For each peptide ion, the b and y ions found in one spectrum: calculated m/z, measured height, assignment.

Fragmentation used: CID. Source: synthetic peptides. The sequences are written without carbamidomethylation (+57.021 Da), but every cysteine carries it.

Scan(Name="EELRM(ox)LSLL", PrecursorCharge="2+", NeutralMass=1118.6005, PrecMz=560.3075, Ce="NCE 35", mz=[245.186,259.092,332.218,372.177,394.702,431.265,438.218,445.302,494.760,528.278,592.337,675.313,748.439,788.397,861.523,875.429,988.513,990.565], y=[28,5,12,4,4,6,21,5,100,19,4,5,11,33,9,48,20,1], label=["y2","b2","y3","b3","b6²⁺","y7²⁺","b7²⁺","y4","b8²⁺","b4","y5","b5","y6","b6","y7","b7","b8","y8"])

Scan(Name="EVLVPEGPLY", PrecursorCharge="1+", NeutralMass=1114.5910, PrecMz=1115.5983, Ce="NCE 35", mz=[392.218,449.239,675.335,724.388,774.403,887.487,934.524], y=[2,4,100,3,8,3,6], label=["y3","y4","y6","b7","y7","y8","b9"])

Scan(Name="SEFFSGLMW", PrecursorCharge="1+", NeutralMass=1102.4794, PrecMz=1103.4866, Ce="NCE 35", mz=[336.138,364.150,506.243,593.275,598.251,655.272,740.344,768.356,887.412,899.397], y=[1,1,1,4,2,6,15,37,7,100], label=["y2","b3","y4","y5","b5","b6","y6","b7","y7","b8"])

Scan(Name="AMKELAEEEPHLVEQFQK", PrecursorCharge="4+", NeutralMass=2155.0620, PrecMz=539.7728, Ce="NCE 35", mz=[203.085,322.675,331.180,387.197,422.240,446.250,451.718,460.222,461.902,493.250,504.916,514.780,516.239,528.595,550.298,563.306,573.307,627.828,633.295,644.344,652.002,679.341,689.837,692.349,695.682,739.371,756.870,773.386,778.409,792.389,867.922,891.493,913.452], y=[3,7,1,8,3,3,2,4,2,3,6,3,9,7,2,48,7,10,2,10,100,4,6,43,25,2,43,3,3,6,2,1,2], label=["b2","b6²⁺","b3","b7²⁺","y3","y7²⁺","b8²⁺","b4","y11³⁺","b13³⁺","y12³⁺","y8²⁺","b9²⁺","y13³⁺","y4","y9²⁺","b5","y10²⁺","b11²⁺","b6","y16³⁺","y5","b12²⁺","y11²⁺","y17³⁺","b13²⁺","y12²⁺","b7","y6","y13²⁺","b15²⁺","y7","y15²⁺"])

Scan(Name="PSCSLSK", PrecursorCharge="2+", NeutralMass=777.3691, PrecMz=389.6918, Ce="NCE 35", mz=[147.113,185.092,217.634,234.145,297.649,341.165,345.123,347.229,432.155,434.261,545.239,594.292,632.271,681.324], y=[11,15,2,13,2,19,7,4,5,14,6,71,8,100], label=["y1","b2","y4²⁺","y2","y5²⁺","y6²⁺","b3","y3","b4","y4","b5","y5","b6","y6"])

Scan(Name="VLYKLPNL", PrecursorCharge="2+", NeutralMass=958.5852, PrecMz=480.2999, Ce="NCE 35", mz=[213.160,343.198,374.224,376.223,414.753,430.766,456.282,504.318,584.377,617.402,714.455,747.440,828.498,860.524], y=[29,6,3,3,4,4,3,2,7,6,1,100,5,3], label=["b2","y3","y6²⁺","b3","b7²⁺","y7²⁺","y4","b4","y5","b5","b6","y6","b7","y7"])

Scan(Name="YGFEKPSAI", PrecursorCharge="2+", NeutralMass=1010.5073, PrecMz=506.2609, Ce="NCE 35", mz=[203.139,221.092,313.153,322.684,361.679,368.160,387.224,396.219,405.195,424.729,440.714,497.203,515.319,625.298,644.361,722.351,791.430,809.383,848.451,880.420], y=[4,29,1,13,1,17,20,50,1,1,24,100,37,8,58,1,55,7,30,35], label=["y2","b2","b5²⁺","y6²⁺","b6²⁺","b3","y4","y7²⁺","b7²⁺","y8²⁺","b8²⁺","b4","y5","b5","y6","b6","y7","b7","y8","b8"])

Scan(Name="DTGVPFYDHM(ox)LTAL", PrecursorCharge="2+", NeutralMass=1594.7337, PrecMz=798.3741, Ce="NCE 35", mz=[304.187,373.172,408.700,417.271,470.225,516.725,563.766,564.306,590.242,612.292,617.293,646.784,661.826,690.337,697.308,701.365,732.827,740.861,780.356,816.392,895.383,979.455,1032.442,1126.524,1179.478,1223.577,1292.562,1393.609], y=[7,3,3,3,3,2,3,7,15,17,20,17,10,7,64,51,100,15,92,20,12,27,5,3,8,27,36,14], label=["y3","b4","y7²⁺","y4","b5","b9²⁺","y9²⁺","y5","b10²⁺","y10²⁺","b6","b11²⁺","y11²⁺","y12²⁺","b12²⁺","y6","b13²⁺","y13²⁺","b7","y7","b8","y8","b9","y9","b10","y10","b11","b12"])

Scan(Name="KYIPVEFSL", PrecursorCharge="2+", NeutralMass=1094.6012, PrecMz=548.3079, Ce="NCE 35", mz=[219.134,292.166,366.202,405.250,439.245,482.761,495.245,502.302,601.371,691.366,730.413,804.450,877.482,964.514], y=[7,2,10,83,2,16,7,2,9,100,13,2,14,9], label=["y2","b2","y3","b3","b7²⁺","b8²⁺","y4","b4","b5","y6","b6","y7","b7","b8"])

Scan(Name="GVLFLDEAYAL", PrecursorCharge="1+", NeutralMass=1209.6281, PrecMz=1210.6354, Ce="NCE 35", mz=[530.334,645.361,681.309,774.403,845.440,941.461,1008.504,1079.541], y=[2,2,2,4,17,2,56,100], label=["b5","b6","y6","b7","b8","y8","b9","b10"])

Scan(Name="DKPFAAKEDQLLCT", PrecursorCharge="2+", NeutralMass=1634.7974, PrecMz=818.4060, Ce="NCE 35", mz=[244.129,280.096,393.180,444.235,488.250,501.748,506.264,559.287,565.777,622.320,630.325,634.323,648.319,678.862,696.845,749.350,758.420,760.893,878.392,887.462,1002.489,1006.487,1077.525,1130.548,1148.562,1243.632,1295.630,1356.716,1392.683], y=[5,34,9,2,5,1,6,10,4,7,27,16,2,37,58,11,100,60,4,29,34,22,22,21,16,40,7,91,63], label=["b2","y2","y3","b8²⁺","b4","b9²⁺","y4","b5","b10²⁺","b11²⁺","b6","y5","y11²⁺","b12²⁺","y12²⁺","y6","b7","y13²⁺","y7","b8","b9","y8","y9","b10","y10","b11","y11","b12","y12"])

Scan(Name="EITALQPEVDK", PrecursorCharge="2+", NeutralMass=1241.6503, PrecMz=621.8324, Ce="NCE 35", mz=[243.134,262.140,344.182,358.185,361.208,414.727,415.219,450.245,490.251,500.769,528.303,557.311,587.304,656.361,715.362,753.414,828.446,882.457,899.483,981.525,1000.531,1096.552,1113.615], y=[4,5,3,1,3,3,7,2,3,17,15,9,100,18,55,3,29,2,12,6,25,3,2], label=["b2","y2","b3","y6²⁺","y3","y7²⁺","b4","y8²⁺","y4","y9²⁺","b5","y10²⁺","y5","b6","y6","b7","y7","b8","y8","b9","y9","b10","y10"])

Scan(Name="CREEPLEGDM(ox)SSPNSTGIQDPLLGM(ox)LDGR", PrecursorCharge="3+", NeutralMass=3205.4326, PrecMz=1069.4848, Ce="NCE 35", mz=[347.167,446.182,457.705,460.251,494.268,543.730,551.782,575.224,607.287,615.811,617.247,660.763,664.308,672.277,700.864,704.279,751.388,752.806,777.392,785.361,794.904,809.827,851.925,853.343,890.476,900.451,903.867,914.404,932.378,943.967,971.425,987.529,988.920,1052.949,1061.001,1086.452,1102.556,1110.463,1118.515,1147.025,1158.989,1211.547,1215.531,1230.615,1233.487,1272.073,1300.584,1316.615,1320.520,1343.699,1374.101,1381.136,1400.720,1407.552,1445.658,1488.157,1501.768,1504.604,1516.668,1523.708,1588.800,1618.647,1705.679,1799.896,1806.727,1863.748,1976.832], y=[3,3,1,4,10,2,2,19,10,2,3,3,47,3,4,3,2,3,29,20,3,11,2,9,8,86,12,32,13,11,19,100,85,37,2,19,51,60,3,16,6,16,24,37,12,46,10,22,11,10,7,5,19,37,5,2,5,3,3,2,3,6,2,4,2,2,4], label=["y3","b3","b7²⁺","y4","y9²⁺","b9²⁺","y10²⁺","b4","y5","y11²⁺","b10²⁺","b11²⁺","y6","b5","y13²⁺","b12²⁺","y14²⁺","b13²⁺","y7","b6","y15²⁺","b14²⁺","y16²⁺","b15²⁺","y8","y17²⁺","b16²⁺","b7","b17²⁺","y18²⁺","b8","y9","b18²⁺","b19²⁺","y20²⁺","b9","y10","b20²⁺","y21²⁺","y22²⁺","b21²⁺","y23²⁺","b22²⁺","y11","b10","b23²⁺","b24²⁺","y25²⁺","b11","y12","b25²⁺","y26²⁺","y13","b12","y27²⁺","b27²⁺","y14","b13","b28²⁺","y28²⁺","y15","b14","b15","y17","b16","b17","b18"])